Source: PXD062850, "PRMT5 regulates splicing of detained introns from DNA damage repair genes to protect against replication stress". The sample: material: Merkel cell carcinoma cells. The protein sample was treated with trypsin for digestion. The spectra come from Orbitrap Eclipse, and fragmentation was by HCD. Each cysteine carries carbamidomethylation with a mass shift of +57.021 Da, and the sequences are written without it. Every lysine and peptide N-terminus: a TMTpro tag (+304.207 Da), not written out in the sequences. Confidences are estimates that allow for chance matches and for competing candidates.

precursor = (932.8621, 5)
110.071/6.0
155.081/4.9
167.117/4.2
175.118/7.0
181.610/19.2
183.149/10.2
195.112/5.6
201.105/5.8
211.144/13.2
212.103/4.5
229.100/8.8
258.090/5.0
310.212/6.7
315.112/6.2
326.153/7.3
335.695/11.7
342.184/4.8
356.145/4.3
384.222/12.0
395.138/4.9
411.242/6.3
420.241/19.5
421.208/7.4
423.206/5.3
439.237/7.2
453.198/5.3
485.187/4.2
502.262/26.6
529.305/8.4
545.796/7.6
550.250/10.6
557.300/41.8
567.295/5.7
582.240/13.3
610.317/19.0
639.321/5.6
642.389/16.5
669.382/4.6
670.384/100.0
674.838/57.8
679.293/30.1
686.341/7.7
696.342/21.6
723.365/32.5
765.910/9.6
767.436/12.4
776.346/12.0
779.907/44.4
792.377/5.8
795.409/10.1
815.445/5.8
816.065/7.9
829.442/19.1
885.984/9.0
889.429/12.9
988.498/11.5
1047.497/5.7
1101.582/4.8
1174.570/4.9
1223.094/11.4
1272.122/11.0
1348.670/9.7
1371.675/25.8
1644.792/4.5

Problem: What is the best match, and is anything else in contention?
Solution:
  DHLPPPEEEPLVLMCGPPPMIQYACLPNLDHVGHPTER: very high

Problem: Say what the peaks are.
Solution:
imm H: 110.071
internal-GP: 155.081
internal-PP-CO: 167.117
y1: 175.118
internal-LP-CO: 183.149
internal-PP: 195.112
internal-PM-CO: 201.105
internal-LP: 211.144
internal-PN: 212.103
internal-PM: 229.100
internal-PLV: 310.212
internal-CGP: 315.112
internal-PPM: 326.153
b3 2+: 335.695
internal-PMI: 342.184
internal-PEE: 356.145
b4 2+: 384.222
internal-YAC: 395.138
b1: 420.241
internal-PPPE: 421.208
internal-PPPM: 423.206
internal-PPMI: 439.237
internal-PPEE: 453.198
internal-PEEE: 485.187
y4: 502.262
a2: 529.305
b7 2+: 545.796
internal-PPPEE: 550.250
b2: 557.300
internal-PPMIQ: 567.295
internal-PPEEE: 582.240
b8 2+: 610.317
y5: 639.321
a3: 642.389
b3: 670.384
b9 2+: 674.838
internal-PPPEEE: 679.293
y12 2+: 686.341
y6: 696.342
b10 2+: 723.365
b4: 767.436
b11 2+: 779.907
y7: 795.409
b12 2+: 829.442
b13 2+: 885.984
y9: 1047.497
y20 2+: 1174.570
y21 2+: 1223.094
b9: 1348.670
y12: 1371.675
y14: 1644.792

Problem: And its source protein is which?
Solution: NADH-cytochrome b5 reductase 3 (CYB5R3, P00387), residues 260 to 297.

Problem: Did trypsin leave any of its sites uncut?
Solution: Zero missed sites.

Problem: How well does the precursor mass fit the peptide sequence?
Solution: theoretical_mz=932.8614; error=+0.7 ppm.